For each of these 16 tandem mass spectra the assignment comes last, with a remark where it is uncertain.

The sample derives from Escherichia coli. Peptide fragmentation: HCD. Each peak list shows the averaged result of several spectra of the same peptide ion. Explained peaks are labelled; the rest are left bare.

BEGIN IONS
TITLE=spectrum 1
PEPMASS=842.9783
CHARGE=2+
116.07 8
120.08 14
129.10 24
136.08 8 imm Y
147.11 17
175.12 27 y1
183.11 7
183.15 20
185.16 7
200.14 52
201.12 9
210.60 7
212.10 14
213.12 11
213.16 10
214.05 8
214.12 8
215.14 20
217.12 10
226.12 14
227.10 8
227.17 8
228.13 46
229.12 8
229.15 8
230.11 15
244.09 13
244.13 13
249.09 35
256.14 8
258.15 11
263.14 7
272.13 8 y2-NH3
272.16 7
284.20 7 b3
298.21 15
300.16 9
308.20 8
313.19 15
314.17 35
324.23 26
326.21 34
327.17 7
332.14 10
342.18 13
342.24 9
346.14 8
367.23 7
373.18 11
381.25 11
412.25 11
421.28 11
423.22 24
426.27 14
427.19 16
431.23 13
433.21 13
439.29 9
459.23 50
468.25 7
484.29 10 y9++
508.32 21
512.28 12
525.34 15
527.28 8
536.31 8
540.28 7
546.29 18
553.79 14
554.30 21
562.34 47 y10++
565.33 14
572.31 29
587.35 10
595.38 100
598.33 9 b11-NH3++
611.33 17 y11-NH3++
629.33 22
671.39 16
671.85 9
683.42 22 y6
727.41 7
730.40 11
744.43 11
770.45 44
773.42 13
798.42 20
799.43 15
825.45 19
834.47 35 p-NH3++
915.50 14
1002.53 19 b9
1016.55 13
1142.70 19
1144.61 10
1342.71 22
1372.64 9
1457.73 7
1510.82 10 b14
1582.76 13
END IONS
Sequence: GIIYDRNGIPLALNR, good
Modified residues: none | Source protein: Peptidoglycan D,D-transpeptidase MrdA (mrdA, P0AD65) | Residues: 69-83 | Order not shown by the fragments: G1-I3, Y4-D5, N7-I9, P10-N14

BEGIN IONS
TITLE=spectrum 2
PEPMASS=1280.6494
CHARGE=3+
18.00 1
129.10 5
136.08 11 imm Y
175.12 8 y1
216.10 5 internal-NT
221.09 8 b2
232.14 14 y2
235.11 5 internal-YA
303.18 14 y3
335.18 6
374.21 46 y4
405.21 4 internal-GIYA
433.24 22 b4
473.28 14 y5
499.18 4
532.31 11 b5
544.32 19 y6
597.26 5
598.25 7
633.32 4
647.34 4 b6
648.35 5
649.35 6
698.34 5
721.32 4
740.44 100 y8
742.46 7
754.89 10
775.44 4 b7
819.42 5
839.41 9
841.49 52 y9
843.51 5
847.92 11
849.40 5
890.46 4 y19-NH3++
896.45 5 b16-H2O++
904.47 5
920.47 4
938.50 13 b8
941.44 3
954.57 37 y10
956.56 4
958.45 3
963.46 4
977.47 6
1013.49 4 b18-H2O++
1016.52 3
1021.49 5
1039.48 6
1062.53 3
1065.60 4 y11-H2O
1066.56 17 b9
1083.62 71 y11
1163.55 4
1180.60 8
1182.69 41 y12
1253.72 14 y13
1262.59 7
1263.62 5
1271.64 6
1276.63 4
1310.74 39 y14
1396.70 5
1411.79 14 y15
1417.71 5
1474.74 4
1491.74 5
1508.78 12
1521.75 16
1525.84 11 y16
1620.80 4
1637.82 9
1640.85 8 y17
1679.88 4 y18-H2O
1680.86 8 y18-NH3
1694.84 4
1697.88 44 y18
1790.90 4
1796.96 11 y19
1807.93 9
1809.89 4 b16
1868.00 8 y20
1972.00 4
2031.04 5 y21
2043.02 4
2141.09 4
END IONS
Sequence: GYIVVDKYQN[Deamidated]TN[Deamidated]IEGIYAVGDNTGAVELTPVAVAAGR, good; alternatively GYIVVDKYQNTN[Deamidated]IEGIYAVGDN[Deamidated]TGAVELTPVAVAAGR, speculative
Modified residues: deamidation on N10 and deamidation on N12 | Source protein: Glutathione reductase (gor, P06715) | Residues: 283-319 | Order not shown by the fragments: G1-Y2, I3-V4, N10-I16, P30-V31

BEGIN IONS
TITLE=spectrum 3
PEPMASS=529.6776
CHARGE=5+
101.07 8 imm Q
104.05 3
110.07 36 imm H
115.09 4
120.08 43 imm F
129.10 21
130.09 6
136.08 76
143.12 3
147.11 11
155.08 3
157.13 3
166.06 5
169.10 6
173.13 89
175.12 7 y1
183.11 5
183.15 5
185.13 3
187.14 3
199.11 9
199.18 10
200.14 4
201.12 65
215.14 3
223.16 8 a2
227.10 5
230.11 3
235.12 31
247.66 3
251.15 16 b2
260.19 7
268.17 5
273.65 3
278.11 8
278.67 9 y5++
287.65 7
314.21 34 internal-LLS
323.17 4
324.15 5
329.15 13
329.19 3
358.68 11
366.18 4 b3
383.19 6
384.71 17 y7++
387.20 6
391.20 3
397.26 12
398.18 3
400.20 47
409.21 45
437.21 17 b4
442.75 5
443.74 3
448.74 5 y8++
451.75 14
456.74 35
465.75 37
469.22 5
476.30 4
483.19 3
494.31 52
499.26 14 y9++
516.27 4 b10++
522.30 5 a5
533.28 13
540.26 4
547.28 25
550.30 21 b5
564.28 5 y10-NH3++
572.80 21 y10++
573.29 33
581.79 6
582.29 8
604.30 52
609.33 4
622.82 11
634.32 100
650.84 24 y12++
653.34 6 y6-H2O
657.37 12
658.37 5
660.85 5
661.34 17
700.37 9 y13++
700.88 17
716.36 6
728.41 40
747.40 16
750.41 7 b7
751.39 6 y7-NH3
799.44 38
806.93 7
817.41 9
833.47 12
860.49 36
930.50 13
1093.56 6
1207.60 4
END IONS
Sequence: HLDALLSSGHN[Deamidated]VVGVFTQPDRPAGR, firm
Modified residues: deamidation on N11 | Source protein: Methionyl-tRNA formyltransferase (fmt, P23882) | Residues: 19-43 | Order not shown by the fragments: H1-L2, L6-S7, S8-H10, N11-V12, G14-V15, P19-D20, R21-G24

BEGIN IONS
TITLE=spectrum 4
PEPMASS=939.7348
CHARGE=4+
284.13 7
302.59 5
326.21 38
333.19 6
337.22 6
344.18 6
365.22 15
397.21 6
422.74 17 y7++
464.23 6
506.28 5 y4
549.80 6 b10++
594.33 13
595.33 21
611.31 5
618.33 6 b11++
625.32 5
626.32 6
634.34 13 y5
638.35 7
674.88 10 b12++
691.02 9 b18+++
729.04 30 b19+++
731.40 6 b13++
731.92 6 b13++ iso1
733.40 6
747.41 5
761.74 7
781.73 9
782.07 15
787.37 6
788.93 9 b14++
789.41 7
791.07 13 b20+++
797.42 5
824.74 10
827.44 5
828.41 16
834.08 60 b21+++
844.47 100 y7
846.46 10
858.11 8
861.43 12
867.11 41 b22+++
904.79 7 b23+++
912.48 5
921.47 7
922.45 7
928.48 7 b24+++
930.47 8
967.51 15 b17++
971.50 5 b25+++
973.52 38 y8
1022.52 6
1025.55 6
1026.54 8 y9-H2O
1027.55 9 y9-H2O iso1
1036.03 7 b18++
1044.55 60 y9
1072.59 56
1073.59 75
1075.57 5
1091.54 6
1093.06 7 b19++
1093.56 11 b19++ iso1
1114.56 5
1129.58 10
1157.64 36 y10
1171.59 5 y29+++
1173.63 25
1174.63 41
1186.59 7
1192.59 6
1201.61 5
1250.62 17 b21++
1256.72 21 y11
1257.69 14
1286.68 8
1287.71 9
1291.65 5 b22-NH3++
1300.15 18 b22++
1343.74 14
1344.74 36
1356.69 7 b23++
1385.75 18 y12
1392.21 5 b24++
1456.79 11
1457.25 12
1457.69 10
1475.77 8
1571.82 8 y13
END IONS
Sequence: GVSKLEVNRDHLLDELDHNWEVLAEPIQTVMR, firm
Modified residues: none | Source protein: Adenylosuccinate lyase (purB, P0AB89) | Residues: 363-394 | Order not shown by the fragments: G1-S3, K4-D10, E15-D17, P26-I27, T29-R32

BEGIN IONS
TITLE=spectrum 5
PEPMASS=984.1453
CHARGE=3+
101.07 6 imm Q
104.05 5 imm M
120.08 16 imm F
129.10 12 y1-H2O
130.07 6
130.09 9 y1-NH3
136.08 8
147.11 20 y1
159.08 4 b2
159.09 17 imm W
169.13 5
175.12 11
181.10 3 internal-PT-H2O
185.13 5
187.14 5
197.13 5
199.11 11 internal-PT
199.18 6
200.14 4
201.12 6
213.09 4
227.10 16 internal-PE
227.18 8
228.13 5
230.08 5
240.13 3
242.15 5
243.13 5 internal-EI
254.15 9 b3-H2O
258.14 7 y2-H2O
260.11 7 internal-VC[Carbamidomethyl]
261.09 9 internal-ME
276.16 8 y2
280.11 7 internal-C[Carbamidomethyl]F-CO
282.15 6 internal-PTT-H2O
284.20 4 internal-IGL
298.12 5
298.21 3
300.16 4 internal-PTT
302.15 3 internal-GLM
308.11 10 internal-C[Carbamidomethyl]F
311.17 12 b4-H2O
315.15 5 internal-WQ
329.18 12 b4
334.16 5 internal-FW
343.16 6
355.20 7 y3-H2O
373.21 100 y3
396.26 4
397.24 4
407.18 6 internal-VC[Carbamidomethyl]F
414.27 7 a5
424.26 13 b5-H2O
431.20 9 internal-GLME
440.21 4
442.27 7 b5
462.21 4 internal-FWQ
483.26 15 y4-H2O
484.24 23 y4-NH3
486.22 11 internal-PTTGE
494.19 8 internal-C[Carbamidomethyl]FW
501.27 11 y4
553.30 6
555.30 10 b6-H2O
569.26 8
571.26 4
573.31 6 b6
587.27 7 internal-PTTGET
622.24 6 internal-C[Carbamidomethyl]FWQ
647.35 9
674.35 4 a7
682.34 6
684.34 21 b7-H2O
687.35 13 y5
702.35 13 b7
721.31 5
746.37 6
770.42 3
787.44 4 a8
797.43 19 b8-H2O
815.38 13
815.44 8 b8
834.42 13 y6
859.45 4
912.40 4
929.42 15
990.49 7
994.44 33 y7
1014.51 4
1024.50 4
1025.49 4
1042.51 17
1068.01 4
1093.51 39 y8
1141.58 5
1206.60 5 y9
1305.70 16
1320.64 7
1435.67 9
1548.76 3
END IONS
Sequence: GTIGLMEIPTTGETLDN[Deamidated]IVC[Carbamidomethyl]FWQPEK, firm
Modified residues: deamidation on N17 and carbamidomethylation on C20 | Source protein: Glucans biosynthesis protein D (mdoD, P40120) | Residues: 373-398 | Order not shown by the fragments: G1-T2, I3-G4, P9-N17

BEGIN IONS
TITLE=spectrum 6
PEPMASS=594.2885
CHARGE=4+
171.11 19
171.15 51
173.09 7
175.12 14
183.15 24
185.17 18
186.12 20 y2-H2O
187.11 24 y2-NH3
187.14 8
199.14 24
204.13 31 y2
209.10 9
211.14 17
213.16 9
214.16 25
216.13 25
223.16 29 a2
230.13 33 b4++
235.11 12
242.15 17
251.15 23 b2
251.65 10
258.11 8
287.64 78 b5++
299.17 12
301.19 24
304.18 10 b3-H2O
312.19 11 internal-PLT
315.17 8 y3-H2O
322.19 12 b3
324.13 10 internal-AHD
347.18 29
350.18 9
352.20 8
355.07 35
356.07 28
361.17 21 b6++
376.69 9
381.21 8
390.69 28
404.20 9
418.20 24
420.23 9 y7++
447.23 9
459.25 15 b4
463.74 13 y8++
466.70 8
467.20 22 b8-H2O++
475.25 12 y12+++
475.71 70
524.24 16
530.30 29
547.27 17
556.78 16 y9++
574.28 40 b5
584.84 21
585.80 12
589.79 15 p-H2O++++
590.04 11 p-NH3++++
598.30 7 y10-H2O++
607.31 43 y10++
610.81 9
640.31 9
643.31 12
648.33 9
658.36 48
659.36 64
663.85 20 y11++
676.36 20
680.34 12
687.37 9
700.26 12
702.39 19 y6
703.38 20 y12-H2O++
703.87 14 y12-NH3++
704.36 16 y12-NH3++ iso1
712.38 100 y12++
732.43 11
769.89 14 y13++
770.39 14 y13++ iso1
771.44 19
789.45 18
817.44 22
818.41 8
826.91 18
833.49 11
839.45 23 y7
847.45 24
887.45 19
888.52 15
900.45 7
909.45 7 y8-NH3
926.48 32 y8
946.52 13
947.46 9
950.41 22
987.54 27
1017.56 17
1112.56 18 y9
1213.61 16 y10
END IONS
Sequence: HIAHDFN[Deamidated]DPLTWSHNRVEGK, firm
Modified residues: deamidation on N7 | Source protein: Chaperone protein HtpG (htpG, P0A6Z3) | Residues: 252-271 | Order not shown by the fragments: H1-I2, N15-E18, G19-K20

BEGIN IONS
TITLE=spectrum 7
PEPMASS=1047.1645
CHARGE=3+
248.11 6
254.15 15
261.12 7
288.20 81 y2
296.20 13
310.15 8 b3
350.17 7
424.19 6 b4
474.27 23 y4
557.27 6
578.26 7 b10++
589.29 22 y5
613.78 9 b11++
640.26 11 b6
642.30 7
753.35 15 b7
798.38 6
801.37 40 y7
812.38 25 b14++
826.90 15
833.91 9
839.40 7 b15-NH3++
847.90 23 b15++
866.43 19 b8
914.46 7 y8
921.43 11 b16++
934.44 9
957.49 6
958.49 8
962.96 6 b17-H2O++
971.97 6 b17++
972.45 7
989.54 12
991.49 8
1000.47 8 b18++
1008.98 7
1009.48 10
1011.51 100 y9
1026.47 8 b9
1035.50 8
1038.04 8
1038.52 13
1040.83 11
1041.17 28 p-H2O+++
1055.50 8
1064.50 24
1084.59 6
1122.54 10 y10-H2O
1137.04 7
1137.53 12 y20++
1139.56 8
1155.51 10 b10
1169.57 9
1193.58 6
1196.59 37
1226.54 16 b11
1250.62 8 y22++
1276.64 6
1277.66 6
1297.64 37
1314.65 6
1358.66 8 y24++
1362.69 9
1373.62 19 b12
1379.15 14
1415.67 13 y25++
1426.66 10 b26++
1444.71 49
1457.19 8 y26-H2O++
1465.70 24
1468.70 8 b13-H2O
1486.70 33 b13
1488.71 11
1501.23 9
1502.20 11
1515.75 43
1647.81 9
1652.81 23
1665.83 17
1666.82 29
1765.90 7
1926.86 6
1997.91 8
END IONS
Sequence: HATNSELLC[Carbamidomethyl]EAFLHAFTGQ[Deamidated]PLPDDADLR, firm
Modified residues: carbamidomethylation on C9 and deamidation on Q19 | Source protein: Met repressor (metJ, P0A8U6) | Residues: 51-78 | Order not shown by the fragments: H1-T3, S5-E6, P22-D23, A25-D26, L27-R28

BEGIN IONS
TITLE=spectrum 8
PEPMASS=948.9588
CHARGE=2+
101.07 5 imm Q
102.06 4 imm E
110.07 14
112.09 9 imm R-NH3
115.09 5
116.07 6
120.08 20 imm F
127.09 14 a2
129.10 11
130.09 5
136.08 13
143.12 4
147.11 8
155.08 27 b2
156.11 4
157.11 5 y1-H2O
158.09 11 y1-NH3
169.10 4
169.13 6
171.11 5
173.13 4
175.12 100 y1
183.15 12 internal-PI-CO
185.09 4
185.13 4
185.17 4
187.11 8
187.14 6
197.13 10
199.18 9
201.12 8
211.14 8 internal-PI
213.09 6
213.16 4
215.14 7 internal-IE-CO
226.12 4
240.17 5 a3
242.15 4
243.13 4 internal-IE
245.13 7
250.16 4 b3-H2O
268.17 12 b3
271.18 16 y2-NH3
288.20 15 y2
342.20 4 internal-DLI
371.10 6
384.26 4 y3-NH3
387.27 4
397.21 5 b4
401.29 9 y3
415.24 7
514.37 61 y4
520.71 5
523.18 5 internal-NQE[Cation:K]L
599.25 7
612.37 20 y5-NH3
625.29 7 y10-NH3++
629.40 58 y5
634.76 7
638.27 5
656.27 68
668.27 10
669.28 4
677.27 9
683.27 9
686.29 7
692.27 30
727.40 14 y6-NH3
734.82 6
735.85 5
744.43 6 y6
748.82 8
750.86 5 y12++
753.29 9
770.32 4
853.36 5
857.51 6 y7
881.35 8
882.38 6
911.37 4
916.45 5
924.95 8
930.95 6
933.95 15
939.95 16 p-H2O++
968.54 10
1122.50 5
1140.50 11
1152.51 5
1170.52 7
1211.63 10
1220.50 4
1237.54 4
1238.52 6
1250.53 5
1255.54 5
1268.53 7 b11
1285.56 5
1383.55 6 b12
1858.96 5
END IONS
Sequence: GPIEFSNQELDDLIIR, carrying a potassium ion in place of a proton (+37.956 Da) at an undetermined site, firm
Source protein: Glutamate--tRNA ligase (gltX, P04805) | Residues: 158-173

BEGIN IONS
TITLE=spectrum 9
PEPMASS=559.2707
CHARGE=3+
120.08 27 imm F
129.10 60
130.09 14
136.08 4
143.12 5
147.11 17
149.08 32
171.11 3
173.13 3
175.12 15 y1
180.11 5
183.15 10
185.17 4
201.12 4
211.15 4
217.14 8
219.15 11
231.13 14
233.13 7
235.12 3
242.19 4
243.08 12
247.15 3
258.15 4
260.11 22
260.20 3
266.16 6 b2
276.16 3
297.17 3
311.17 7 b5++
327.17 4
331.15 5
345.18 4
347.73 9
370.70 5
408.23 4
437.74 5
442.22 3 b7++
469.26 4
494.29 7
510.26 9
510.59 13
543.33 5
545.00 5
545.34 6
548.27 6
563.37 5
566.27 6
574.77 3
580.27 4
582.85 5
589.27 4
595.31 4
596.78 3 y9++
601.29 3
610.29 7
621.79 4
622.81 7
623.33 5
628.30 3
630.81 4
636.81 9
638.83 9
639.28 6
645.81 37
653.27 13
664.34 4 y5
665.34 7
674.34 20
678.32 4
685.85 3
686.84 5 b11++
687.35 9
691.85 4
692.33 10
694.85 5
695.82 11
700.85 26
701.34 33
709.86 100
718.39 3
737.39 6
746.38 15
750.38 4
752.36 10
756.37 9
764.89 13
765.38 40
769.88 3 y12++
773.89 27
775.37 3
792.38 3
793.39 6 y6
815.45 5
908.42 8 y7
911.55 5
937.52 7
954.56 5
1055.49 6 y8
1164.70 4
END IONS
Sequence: HKFAHFDENFVER, good
Modified residues: none | Source protein: HTH-type transcriptional regulator MalT (malT, P06993) | Residues: 808-820 | Order not shown by the fragments: F3-A4, N9-V11

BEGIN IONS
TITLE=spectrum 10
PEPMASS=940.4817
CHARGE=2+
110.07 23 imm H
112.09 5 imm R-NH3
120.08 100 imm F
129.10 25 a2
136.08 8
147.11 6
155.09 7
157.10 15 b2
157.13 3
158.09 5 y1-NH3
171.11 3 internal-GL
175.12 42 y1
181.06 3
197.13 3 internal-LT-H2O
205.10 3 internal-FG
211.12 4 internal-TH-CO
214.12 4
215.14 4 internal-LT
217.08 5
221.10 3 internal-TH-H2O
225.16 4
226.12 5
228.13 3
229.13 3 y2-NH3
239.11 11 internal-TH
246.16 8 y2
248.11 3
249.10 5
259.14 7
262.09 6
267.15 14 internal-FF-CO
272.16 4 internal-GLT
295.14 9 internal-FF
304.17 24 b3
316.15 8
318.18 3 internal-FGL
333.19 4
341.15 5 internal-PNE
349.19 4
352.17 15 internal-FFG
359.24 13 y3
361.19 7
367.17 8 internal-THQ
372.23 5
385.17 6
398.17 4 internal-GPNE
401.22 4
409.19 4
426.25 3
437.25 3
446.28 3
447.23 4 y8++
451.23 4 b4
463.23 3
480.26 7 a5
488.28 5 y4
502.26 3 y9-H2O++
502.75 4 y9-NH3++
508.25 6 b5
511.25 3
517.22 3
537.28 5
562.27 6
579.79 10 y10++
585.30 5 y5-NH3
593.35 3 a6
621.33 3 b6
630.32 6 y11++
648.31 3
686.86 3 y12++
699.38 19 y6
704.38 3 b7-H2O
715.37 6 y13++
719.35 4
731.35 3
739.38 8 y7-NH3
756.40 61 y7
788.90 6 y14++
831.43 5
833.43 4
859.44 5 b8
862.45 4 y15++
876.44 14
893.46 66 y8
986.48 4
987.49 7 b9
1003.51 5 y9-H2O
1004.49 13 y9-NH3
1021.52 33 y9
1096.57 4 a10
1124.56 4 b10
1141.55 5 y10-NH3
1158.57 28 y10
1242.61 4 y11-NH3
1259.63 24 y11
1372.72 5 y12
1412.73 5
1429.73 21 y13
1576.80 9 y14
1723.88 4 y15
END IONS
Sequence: GVFFGLTHQHGPNELAR, firm
Modified residues: none | Source protein: Xylulose kinase (xylB, P09099) | Residues: 347-363 | Order not shown by the fragments: G1-V2, P12-N13

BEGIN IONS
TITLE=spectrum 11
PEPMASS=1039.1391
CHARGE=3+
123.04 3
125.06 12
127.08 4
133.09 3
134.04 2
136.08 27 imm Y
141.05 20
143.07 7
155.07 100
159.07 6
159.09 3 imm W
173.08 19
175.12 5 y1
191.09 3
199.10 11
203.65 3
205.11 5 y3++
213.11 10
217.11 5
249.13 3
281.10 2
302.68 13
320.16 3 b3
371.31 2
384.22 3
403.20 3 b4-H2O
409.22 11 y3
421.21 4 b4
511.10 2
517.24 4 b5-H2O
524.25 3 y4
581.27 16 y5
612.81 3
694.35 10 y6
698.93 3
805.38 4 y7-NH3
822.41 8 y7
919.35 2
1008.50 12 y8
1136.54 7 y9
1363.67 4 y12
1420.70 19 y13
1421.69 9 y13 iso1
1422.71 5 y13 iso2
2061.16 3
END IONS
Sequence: GVYTNPN[Deamidated]DGDEGYAAAVGGGLQWQIGDSFR, good; alternatively GVYTN[Deamidated]PNDGDEGYAAAVGGGLQWQIGDSFR, speculative
Modified residues: deamidation on N7 | Order not shown by the fragments: G1-Y3, N5-V17, G19-L21, S28-F29

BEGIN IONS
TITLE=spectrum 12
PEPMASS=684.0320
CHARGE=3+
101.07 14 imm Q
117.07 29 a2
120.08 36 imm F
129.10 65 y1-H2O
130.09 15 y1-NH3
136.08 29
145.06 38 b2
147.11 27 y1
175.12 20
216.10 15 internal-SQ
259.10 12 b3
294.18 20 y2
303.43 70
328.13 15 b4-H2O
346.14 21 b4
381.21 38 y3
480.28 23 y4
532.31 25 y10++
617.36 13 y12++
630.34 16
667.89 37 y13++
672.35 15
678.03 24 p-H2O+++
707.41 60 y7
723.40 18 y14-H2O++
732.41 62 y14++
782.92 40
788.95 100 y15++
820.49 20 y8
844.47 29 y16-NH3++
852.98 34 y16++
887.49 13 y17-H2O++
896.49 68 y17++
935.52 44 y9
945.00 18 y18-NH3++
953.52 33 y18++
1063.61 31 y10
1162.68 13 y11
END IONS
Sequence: GSNSQLETAVKDLGAVVSFK, firm
Modified residues: none | Order not shown by the fragments: G1-S2, G14-V16

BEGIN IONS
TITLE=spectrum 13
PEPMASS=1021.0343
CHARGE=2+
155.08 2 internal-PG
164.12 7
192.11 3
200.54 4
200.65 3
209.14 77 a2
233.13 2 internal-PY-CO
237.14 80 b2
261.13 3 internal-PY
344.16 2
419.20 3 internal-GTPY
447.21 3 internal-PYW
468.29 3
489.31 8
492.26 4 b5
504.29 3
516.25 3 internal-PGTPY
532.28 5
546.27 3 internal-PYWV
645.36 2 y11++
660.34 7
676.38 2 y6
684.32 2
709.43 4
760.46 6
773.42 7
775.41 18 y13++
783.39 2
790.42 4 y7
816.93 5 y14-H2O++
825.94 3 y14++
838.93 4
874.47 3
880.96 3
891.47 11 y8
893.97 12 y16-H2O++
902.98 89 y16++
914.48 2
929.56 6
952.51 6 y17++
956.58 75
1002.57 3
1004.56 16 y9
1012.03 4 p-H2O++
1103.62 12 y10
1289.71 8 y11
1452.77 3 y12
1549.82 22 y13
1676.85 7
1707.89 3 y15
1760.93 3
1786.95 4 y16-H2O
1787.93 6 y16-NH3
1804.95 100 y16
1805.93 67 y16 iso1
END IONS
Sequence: HVPGTPYWVITNTNTGRK, firm
Modified residues: none | Source protein: Negative modulator of initiation of replication (seqA, P0AFY8) | Residues: 139-156 | Order not shown by the fragments: T13-K18

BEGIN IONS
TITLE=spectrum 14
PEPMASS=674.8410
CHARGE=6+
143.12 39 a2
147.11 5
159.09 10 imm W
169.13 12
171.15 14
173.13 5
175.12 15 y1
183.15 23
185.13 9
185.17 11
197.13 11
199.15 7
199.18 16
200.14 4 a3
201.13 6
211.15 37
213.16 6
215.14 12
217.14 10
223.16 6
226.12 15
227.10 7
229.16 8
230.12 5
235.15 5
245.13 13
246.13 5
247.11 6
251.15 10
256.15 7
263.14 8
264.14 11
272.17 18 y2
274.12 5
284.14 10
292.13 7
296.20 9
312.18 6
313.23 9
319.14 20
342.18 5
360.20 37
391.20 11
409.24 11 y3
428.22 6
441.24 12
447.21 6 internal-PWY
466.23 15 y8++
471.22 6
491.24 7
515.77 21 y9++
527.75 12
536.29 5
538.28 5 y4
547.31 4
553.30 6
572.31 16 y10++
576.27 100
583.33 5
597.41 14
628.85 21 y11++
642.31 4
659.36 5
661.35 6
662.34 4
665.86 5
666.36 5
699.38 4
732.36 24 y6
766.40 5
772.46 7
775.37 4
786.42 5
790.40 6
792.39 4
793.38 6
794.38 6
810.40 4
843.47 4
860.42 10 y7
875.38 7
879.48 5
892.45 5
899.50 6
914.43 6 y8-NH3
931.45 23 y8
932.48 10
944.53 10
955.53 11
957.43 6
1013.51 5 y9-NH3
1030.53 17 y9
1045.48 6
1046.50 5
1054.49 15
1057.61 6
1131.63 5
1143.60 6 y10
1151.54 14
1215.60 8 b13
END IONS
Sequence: GLGIGGTKDGTEEPWYVVDKDVENN[Deamidated]ILIVAQGHEHPR, tentative; alternatively GLGIGGTKDGTEEPWYVVDKDVEN[Deamidated]NILIVAQGHEHPR, tentative

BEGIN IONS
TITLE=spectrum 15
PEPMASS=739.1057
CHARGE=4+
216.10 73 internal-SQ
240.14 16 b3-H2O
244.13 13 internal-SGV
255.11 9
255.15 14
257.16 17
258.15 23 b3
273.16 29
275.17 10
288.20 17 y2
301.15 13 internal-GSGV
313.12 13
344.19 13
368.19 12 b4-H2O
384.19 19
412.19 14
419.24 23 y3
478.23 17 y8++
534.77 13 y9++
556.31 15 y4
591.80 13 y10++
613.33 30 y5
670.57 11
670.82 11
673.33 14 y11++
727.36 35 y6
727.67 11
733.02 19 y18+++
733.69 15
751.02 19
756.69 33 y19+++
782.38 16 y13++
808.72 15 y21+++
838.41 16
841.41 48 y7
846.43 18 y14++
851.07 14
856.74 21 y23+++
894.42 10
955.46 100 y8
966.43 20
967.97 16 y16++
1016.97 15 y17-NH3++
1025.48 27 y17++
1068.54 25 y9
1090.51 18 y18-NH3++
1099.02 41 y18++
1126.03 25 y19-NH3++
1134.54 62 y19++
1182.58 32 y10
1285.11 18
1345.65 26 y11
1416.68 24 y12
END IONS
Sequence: GLSQGSGVAFDNEKFAYNINNNGHMLR, firm
Modified residues: none | Source protein: Maltoporin (lamB, P02943) | Residues: 270-296 | Order not shown by the fragments: G1-S3, G5-S6, G7-V8, N12-E13, L26-R27

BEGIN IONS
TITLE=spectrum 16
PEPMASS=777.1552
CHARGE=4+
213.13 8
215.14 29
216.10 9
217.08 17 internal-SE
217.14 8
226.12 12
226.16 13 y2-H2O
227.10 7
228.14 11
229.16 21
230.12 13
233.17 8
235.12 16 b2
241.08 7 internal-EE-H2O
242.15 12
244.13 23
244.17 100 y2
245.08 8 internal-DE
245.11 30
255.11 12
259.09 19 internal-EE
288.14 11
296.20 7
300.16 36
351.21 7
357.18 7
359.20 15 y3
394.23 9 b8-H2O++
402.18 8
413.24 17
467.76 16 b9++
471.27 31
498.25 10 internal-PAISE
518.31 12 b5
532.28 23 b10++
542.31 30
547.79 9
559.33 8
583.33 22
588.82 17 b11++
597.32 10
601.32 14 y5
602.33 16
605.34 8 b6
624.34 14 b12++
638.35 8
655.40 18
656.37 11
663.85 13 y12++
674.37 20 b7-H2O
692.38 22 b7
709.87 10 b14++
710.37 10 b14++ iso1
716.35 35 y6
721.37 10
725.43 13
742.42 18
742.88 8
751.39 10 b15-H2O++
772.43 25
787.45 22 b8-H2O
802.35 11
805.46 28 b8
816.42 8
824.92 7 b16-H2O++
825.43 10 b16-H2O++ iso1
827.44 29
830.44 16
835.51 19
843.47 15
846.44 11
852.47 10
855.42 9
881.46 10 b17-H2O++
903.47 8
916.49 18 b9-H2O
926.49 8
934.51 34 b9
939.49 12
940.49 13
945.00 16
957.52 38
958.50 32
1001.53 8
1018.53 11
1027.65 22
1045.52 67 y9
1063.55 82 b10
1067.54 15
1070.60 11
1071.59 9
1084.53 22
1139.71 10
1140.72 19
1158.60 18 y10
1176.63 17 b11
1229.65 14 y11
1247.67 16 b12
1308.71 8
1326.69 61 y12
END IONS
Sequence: HPLAVSSLEELANGTFLPAISEIDELDPK, firm
Modified residues: none | Order not shown by the fragments: H1-P2, L3-V5, N13-G14, T15-L17, S21-I23, E25-L26, P28-K29